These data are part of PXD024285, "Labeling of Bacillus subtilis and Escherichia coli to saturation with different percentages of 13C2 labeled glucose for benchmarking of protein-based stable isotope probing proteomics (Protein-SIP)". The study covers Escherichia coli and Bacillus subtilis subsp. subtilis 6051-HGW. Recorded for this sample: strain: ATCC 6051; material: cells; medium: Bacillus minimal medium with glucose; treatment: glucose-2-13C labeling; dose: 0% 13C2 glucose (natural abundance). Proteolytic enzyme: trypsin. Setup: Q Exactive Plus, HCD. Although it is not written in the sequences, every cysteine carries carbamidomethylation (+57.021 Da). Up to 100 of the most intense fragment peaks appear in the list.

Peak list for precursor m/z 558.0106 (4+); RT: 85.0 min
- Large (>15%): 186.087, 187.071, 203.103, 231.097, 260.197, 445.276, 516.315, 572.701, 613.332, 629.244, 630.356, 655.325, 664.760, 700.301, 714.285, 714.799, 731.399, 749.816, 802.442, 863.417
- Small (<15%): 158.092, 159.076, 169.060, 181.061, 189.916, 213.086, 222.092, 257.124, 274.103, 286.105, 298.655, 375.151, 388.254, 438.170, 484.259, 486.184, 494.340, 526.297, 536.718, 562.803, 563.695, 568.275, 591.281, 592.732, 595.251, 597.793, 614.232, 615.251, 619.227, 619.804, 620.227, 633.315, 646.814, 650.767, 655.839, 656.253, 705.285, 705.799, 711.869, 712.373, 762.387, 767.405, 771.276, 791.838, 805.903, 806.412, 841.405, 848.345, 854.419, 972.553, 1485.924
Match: SGETEDSTIADIAVATNAGQIK with a calcium ion in place of two protons (+37.947 Da); the site is not settled, very likely
Taxon: Bacillus subtilis
Fragment matches:
y(2)+ 260.197
y(3)+ 388.254
y(4)+ 445.276
y(5)+ 516.315
y(6)+ 630.356
y(7)+ 731.399
y(8)+ 802.442
y(10)+ 972.553
y(12)++ 619.804
y(13)++ 655.325
y(14)++ 711.869
y(15)++ 762.387
y(16)++ 805.903
y(17)++ 863.417
b(3)+ 274.103
b(4)+ 375.151
b(6)+ 619.227
y(6)-NH3+ 613.332
y(13)-NH3++ 646.814
y(17)-H2O++ 854.419
b(5)-H2O+ 486.184
internal AGQ 257.124
y(14)++ isotope 712.373
y(16)++ isotope 806.412